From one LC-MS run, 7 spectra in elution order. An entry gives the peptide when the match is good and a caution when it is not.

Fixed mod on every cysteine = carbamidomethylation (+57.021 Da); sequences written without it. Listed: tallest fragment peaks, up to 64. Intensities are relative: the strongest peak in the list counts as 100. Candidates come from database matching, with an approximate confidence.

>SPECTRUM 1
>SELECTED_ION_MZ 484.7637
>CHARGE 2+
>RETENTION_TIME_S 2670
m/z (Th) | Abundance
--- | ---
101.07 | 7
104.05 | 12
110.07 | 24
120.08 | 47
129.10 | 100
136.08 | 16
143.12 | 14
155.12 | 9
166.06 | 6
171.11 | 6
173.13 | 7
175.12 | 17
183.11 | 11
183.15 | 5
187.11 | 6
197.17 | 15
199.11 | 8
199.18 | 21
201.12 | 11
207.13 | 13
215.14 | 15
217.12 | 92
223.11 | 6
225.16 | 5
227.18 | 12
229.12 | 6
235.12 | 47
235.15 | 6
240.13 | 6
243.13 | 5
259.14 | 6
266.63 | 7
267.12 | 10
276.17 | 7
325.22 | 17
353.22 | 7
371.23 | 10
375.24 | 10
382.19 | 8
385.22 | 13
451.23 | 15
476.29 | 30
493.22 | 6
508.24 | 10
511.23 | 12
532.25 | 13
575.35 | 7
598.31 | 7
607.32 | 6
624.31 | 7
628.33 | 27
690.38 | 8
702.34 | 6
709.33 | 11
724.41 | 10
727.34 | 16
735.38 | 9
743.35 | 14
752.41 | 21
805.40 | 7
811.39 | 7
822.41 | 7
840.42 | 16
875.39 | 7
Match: KIEFPHPT
Reliability: high
Other possibilities: none close
Fragment assignments: {"217.12": "y2", "120.08": "Imm-F", "110.07": "Imm-H", "752.41": "b6", "840.42": "y7", "727.34": "y6", "451.23": "y4", "511.23": "EFPH internal", "709.33": "y6-H2O", "724.41": "a6", "371.23": "b3", "735.38": "b6-NH3", "382.19": "FPH internal", "199.11": "y2-H2O", "598.31": "y5", "353.22": "b3-H2O", "225.16": "b2-NH3"}

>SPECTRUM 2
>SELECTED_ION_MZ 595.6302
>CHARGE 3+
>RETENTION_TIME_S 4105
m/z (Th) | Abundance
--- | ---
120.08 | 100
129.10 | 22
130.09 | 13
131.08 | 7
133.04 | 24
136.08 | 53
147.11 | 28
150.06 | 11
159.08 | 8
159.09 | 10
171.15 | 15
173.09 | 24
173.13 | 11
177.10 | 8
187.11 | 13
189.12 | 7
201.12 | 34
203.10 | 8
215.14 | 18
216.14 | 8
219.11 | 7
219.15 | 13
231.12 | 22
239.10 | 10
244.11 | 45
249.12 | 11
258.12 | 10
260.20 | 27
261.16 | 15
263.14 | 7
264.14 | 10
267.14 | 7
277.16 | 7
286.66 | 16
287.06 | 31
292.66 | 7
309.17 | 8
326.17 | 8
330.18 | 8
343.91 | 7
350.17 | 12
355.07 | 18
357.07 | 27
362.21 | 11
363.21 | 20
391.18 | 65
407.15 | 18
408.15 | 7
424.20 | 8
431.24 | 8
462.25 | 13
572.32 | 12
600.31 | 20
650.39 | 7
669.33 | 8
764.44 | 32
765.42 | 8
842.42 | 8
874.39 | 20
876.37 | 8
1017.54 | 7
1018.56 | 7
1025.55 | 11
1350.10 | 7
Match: TGDRGLCGGFNNYIIK
Reliability: high
Other possibilities: none close
Fragment assignments: {"120.08": "Imm-F", "136.08": "Imm-Y", "764.44": "y6", "147.11": "y1", "260.20": "y2", "133.04": "Imm-C(cam)", "129.10": "y1-H2O", "600.31": "b6", "874.39": "b9", "130.09": "y1-NH3", "572.32": "a6", "1025.55": "y9", "159.08": "b2", "842.42": "y15 2+", "650.39": "y5", "131.08": "a2"}

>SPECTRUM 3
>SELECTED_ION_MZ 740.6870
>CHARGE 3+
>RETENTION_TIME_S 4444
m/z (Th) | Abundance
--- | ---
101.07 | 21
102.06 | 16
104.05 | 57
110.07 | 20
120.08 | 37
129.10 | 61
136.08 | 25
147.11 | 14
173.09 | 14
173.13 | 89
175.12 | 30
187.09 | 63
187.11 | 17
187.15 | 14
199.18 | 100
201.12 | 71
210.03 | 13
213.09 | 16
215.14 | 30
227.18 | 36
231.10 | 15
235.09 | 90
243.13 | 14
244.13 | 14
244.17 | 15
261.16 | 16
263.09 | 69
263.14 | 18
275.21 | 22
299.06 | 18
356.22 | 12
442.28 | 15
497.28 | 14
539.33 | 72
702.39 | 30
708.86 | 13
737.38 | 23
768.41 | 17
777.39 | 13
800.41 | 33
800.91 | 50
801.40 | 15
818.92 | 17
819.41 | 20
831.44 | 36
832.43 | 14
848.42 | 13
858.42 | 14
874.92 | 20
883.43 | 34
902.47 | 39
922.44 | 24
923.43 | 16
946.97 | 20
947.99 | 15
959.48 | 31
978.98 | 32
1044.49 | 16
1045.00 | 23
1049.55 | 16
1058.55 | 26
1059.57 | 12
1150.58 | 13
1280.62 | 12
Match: MMLEDPSHLGM(ox)ISLEEDKK picked at isotope +1
Reliability: medium
Other possibilities: none close
Fragment assignments: {"235.09": "a2", "263.09": "b2", "129.10": "y1-H2O", "104.05": "Imm-M", "800.91": "y14 2+ iso1", "800.41": "y14 2+", "978.98": "y17 2+", "922.44": "y16 2+", "1045.00": "y18 2+ iso1", "275.21": "y2", "110.07": "Imm-H", "187.11": "y3-NH3 2+", "768.41": "y14-CH4SO 2+", "102.06": "Imm-E", "1044.49": "y18 2+", "147.11": "y1"}

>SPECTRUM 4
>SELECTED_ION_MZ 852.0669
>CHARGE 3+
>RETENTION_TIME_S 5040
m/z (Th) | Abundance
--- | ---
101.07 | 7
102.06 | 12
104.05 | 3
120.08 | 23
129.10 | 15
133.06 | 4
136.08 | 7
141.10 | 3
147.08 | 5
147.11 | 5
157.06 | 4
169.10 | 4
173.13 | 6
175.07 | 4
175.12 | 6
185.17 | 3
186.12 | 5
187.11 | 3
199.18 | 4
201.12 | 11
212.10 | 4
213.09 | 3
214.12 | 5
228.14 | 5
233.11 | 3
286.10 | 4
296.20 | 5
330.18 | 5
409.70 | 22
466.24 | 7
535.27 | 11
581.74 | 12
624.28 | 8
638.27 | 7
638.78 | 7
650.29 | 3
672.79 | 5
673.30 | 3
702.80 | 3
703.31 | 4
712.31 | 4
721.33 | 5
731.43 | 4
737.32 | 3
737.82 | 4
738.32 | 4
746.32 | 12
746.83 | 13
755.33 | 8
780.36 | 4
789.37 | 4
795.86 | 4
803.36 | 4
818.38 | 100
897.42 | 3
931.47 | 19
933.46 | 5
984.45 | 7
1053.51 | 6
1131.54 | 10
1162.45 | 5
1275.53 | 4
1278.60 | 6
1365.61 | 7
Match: SSESDEQQRDIFSILPADCLSR picked at isotope +1
Reliability: fairly high
Other possibilities: none close
Fragment assignments: {"818.38": "y7", "120.08": "Imm-F", "409.70": "y7 2+", "931.47": "y8", "746.83": "b13-NH3 2+", "102.06": "Imm-E", "581.74": "b10 2+", "746.32": "b13-H2O 2+", "535.27": "y4", "201.12": "SI internal", "755.33": "b13 2+", "638.78": "b11 2+ iso1", "638.27": "b11 2+", "466.24": "y8 2+", "101.07": "Imm-Q", "173.13": "SI-CO internal", "175.12": "y1", "147.08": "a2", "1162.45": "b10", "721.33": "y6", "286.10": "b3-H2O", "803.36": "b14-NH3 2+", "703.31": "y6-H2O", "169.10": "PA internal", "1275.53": "b11", "157.06": "b2-H2O", "175.07": "b2", "702.80": "b12-H2O 2+", "141.10": "PA-CO internal", "650.29": "y5"}

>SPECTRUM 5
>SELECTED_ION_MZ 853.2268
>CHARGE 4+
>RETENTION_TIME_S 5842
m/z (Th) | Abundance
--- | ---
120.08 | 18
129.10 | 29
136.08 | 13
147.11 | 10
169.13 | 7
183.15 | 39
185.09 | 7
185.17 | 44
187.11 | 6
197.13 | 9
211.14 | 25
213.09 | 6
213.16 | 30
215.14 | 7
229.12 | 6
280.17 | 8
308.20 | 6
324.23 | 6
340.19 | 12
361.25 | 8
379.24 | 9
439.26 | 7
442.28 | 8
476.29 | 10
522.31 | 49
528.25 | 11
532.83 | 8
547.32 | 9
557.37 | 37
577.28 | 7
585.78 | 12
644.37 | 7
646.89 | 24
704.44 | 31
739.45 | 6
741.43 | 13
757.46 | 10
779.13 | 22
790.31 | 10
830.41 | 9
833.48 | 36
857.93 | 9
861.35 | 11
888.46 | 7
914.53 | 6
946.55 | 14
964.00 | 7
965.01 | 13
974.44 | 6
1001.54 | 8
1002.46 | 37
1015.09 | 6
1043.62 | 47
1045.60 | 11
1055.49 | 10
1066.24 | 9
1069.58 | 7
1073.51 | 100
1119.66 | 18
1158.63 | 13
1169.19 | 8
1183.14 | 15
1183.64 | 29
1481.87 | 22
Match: VLTGGRMDGDAPPIASFKLPILDPLEFPVTIK picked at isotope +2
Reliability: fairly high
Other possibilities: none close
Fragment assignments: {"1073.51": "b11", "522.31": "y9 2+", "1043.62": "y9", "185.17": "a2", "183.15": "PI-CO internal", "557.37": "y5", "1002.46": "b10", "833.48": "y7", "704.44": "y6", "213.16": "b2", "129.10": "y1-H2O", "1183.64": "b23 2+ iso1", "211.14": "PI internal", "779.13": "y21 3+", "1481.87": "y13", "120.08": "Imm-F", "1119.66": "y20 2+", "1183.14": "b23 2+", "946.55": "y8", "741.43": "y13 2+", "1158.63": "y10", "585.78": "b12 2+", "340.19": "PLE internal", "528.25": "b11-H2O 2+", "476.29": "SFKL internal", "147.11": "y1", "1055.49": "b11-H2O", "830.41": "b8", "197.13": "PV internal", "379.24": "APPI internal", "361.25": "y3", "964.00": "b19 2+", "215.14": "LT internal", "169.13": "PV-CO internal", "577.28": "b12-NH3 2+", "439.26": "PILD internal", "185.09": "DP-CO internal", "644.37": "PIASFK internal", "324.23": "LPI internal", "213.09": "DP internal", "229.12": "LD internal", "308.20": "PPI internal"}

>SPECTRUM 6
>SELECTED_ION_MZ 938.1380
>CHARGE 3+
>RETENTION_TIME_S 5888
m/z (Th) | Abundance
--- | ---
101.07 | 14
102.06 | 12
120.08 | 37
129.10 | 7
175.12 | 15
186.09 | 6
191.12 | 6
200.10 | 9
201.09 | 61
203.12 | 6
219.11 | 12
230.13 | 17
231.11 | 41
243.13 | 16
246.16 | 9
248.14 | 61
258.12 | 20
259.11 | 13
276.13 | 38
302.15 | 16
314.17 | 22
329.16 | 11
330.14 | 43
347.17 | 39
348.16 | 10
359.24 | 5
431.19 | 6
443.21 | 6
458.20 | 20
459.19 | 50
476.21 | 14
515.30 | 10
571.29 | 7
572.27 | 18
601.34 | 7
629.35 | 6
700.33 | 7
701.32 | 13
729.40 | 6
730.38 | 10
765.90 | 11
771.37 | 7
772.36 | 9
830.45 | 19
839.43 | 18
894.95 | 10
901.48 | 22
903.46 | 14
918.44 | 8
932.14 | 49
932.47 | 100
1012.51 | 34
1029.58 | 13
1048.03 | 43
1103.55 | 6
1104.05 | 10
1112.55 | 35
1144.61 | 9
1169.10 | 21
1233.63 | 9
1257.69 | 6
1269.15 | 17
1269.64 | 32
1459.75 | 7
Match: QFAELEAFAQFASDLDKATQNQLAR
Reliability: high
Other possibilities: none close
Fragment assignments: {"932.47": "precursor-NH3 3+", "201.09": "AE internal", "248.14": "a2", "459.19": "b4-NH3", "932.14": "precursor-H2O 3+", "330.14": "b3-NH3", "1048.03": "y19 2+", "347.17": "b3", "276.13": "b2", "120.08": "Imm-F", "1112.55": "y20 2+", "1012.51": "y18 2+", "901.48": "y8", "314.17": "AEL internal", "1169.10": "y21 2+", "258.12": "b2-H2O", "458.20": "b4-H2O", "830.45": "y7", "839.43": "y15 2+", "572.27": "b5-NH3", "243.13": "EL internal", "175.12": "y1", "903.46": "y16 2+", "101.07": "a1", "476.21": "b4", "701.32": "b6-NH3", "1029.58": "y9", "259.11": "b2-NH3", "219.11": "FA internal", "102.06": "Imm-E", "329.16": "b3-H2O", "765.90": "y14 2+", "348.16": "FAE internal", "894.95": "y16-NH3 2+", "515.30": "y9 2+", "1104.05": "y20-NH3 2+", "730.38": "y13 2+", "1144.61": "y10", "246.16": "y2", "772.36": "b7-NH3", "200.10": "AQ internal", "918.44": "b8-H2O", "571.29": "b5-H2O", "700.33": "b6-H2O", "601.34": "y5", "1459.75": "y13", "771.37": "b7-H2O", "443.21": "AELE internal", "729.40": "y6", "1257.69": "y11", "191.12": "FA-CO internal", "1103.55": "y20-H2O 2+", "629.35": "y11 2+", "359.24": "y3"}

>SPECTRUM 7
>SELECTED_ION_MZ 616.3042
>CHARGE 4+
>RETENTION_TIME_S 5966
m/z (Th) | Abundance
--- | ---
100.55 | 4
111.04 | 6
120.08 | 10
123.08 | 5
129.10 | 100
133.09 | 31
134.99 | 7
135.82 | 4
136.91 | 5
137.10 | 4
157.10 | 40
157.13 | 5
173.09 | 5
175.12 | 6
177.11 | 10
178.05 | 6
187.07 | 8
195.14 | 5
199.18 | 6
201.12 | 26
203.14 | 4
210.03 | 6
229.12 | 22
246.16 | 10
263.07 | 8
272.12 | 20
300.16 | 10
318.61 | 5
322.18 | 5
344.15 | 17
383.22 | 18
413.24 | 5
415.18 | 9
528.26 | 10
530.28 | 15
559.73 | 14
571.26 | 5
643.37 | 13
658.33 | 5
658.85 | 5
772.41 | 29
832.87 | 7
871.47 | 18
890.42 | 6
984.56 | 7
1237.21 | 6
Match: GVDLDALLDM(ox)SSDELVELFHAR picked at isotope +1
Reliability: high
Other possibilities: none close
Fragment assignments: {"129.10": "a2", "157.10": "b2", "772.41": "y6", "201.12": "DL-CO internal", "229.12": "DL internal", "272.12": "b3", "871.47": "y7", "383.22": "y3", "344.15": "DLD internal", "530.28": "y4", "643.37": "y5", "246.16": "y2", "300.16": "LDA internal", "120.08": "Imm-F", "415.18": "DLDA internal", "263.07": "DM(ox) internal", "187.07": "DA internal", "832.87": "y14 2+", "984.56": "y8", "175.12": "y1", "413.24": "LDAL internal", "571.26": "b6", "658.33": "y11 2+", "322.18": "y5 2+"}

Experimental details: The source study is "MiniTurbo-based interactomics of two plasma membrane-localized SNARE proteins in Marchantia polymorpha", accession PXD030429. Sample from Marchantia polymorpha. Streptavidin or Myc-Trap pulldown, on-bead trypsin digestion, stage-tip desalting; nanoLC C18 (EASY-nLC) coupled to Q Exactive (Plus), DDA Top10/Top15 HCD. The digest was prepared with trypsin. Spectra were recorded on Q Exactive using HCD fragmentation.